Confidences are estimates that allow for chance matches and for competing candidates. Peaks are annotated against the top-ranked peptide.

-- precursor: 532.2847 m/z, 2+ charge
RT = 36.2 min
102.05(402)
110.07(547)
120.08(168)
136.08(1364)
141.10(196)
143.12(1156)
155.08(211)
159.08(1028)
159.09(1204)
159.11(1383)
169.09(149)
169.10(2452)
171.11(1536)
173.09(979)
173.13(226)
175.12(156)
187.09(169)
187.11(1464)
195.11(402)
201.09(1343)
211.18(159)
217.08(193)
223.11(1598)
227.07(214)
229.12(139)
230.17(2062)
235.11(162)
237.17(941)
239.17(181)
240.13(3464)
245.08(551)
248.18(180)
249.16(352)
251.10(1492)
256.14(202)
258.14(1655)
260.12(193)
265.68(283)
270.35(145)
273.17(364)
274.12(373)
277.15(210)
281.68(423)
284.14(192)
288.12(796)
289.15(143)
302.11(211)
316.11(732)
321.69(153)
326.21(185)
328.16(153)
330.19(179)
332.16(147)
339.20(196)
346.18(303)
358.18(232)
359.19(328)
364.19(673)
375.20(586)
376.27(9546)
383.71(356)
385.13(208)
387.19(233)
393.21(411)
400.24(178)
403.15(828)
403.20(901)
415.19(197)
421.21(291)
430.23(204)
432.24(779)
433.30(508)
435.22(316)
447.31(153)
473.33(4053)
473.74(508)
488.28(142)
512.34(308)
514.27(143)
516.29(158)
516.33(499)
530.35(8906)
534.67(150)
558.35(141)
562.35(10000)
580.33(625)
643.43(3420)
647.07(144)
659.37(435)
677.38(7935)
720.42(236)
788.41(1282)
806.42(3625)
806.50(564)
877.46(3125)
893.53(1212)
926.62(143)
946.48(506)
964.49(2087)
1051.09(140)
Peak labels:
562.35	y2
376.27	y1
677.38	y3
806.42	y4
240.13	b3-H2O
877.46	y5
169.10	b2-H2O
964.49	y6
230.17	intact tag
258.14	b3
187.11	b2
159.11	a2
201.09	internal AE
788.41	y4-H2O
159.09	immonium W
159.08	internal SA
173.09	internal AE-CO
403.15	internal SAED
288.12	internal SAE
316.11	internal AED
245.08	internal ED
473.74	y6-H2O++
946.48	y6-H2O
659.37	y3-H2O
102.05	immonium E
274.12	internal DW-CO
359.19	a4
387.19	b4
227.07	internal ED-H2O
302.11	internal DW
430.23	y5-H2O++
217.08	internal ED-CO
Assignment: VSAEDWK(+229.16) (very strong)
Elemental formula: C45[13C]4H75N10[15N]O15
Theoretical neutral mass: 1062.5549 Da
Precursor mass error: -0.0 ppm
Share of listed intensity explained: 59%
Backbone bonds with an ion: 6 of 6
Stretches of unproven order: none

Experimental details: Source organism: Felis catus. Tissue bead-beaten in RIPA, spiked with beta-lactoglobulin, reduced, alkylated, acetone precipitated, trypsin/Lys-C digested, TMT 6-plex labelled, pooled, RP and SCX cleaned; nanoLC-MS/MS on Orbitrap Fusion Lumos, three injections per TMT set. Recorded for this sample: material: kidney cortex. The peptides come from proteins digested with trypsin. The spectra were recorded on Orbitrap Fusion Lumos.